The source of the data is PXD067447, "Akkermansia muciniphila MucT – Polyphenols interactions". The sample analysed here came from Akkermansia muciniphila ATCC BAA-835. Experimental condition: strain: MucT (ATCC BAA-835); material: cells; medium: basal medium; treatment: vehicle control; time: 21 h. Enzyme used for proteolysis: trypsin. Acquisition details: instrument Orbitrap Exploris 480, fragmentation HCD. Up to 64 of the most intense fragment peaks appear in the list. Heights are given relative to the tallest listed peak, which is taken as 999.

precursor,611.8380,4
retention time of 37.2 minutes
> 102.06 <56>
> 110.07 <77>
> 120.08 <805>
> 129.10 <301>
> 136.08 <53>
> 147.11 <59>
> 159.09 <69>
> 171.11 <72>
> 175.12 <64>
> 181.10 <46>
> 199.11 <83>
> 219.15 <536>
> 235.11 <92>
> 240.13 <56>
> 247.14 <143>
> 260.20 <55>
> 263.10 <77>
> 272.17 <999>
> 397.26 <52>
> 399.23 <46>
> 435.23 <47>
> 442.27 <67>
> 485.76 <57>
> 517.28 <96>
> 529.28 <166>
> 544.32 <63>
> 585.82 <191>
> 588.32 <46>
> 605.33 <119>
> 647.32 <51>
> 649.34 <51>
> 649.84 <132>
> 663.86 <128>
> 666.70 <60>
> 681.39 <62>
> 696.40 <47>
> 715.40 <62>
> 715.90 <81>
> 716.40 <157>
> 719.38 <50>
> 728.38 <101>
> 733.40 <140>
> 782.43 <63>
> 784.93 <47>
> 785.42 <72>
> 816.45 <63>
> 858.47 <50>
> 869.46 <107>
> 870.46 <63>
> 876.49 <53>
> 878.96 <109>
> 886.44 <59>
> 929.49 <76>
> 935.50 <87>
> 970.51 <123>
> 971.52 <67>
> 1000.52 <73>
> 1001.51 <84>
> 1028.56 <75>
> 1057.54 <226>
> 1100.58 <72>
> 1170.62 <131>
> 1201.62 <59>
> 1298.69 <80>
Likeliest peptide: FVAEKLSTLEGVLSTSTHFHLK
Confidence: 0.99
Mods: none; Molecular formula: C112H178N28O33; Matched intensity: 60%; Backbone bonds with an ion: 18 of 21; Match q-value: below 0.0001; Protein match: Transcriptional regulator, AsnC family (Amuc_1770, B2UMN2); Protein's organism: Akkermansia muciniphila; Observed mass: 2443.323 Da; Stretches of unproven order: F1-V2, A3-E4, S7-T8
Assigned peaks:
> 102.06 <56> <Imm-E>
> 110.07 <77> <Imm-H>
> 120.08 <805> <Imm-F>
> 129.10 <301> <y1-H2O+>
> 136.08 <53> <none>
> 147.11 <59> <y1+>
> 159.09 <69> <none>
> 171.11 <72> <internal VA>
> 175.12 <64> <none>
> 181.10 <46> <none>
> 199.11 <83> <none>
> 219.15 <536> <a2+>
> 235.11 <92> <none>
> 240.13 <56> <none>
> 247.14 <143> <b2+>
> 260.20 <55> <y2+>
> 263.10 <77> <none>
> 272.17 <999> <none>
> 397.26 <52> <y3+>
> 399.23 <46> <internal LEGV>
> 435.23 <47> <y7++>
> 442.27 <67> <internal AEKL>
> 485.76 <57> <y8++>
> 517.28 <96> <none>
> 529.28 <166> <y9++>
> 544.32 <63> <y4+>
> 585.82 <191> <y10++>
> 588.32 <46> <b11++>
> 605.33 <119> <none>
> 647.32 <51> <none>
> 649.34 <51> <none>
> 649.84 <132> <none>
> 663.86 <128> <y12++>
> 666.70 <60> <y18+++>
> 681.39 <62> <y5+>
> 696.40 <47> <none>
> 715.40 <62> <none>
> 715.90 <81> <none>
> 716.40 <157> <none>
> 719.38 <50> <y13-H2O++>
> 728.38 <101> <y13++>
> 733.40 <140> <y20+++>
> 782.43 <63> <y6+>
> 784.93 <47> <y14++>
> 785.42 <72> <y14++ iso1>
> 816.45 <63> <none>
> 858.47 <50> <b8-H2O+>
> 869.46 <107> <y7+>
> 870.46 <63> <y16-NH3++>
> 876.49 <53> <b8+>
> 878.96 <109> <y16++>
> 886.44 <59> <none>
> 929.49 <76> <none>
> 935.50 <87> <y17++>
> 970.51 <123> <y8+>
> 971.52 <67> <none>
> 1000.52 <73> <none>
> 1001.51 <84> <none>
> 1028.56 <75> <none>
> 1057.54 <226> <y9+>
> 1100.58 <72> <none>
> 1170.62 <131> <y10+>
> 1201.62 <59> <none>
> 1298.69 <80> <none>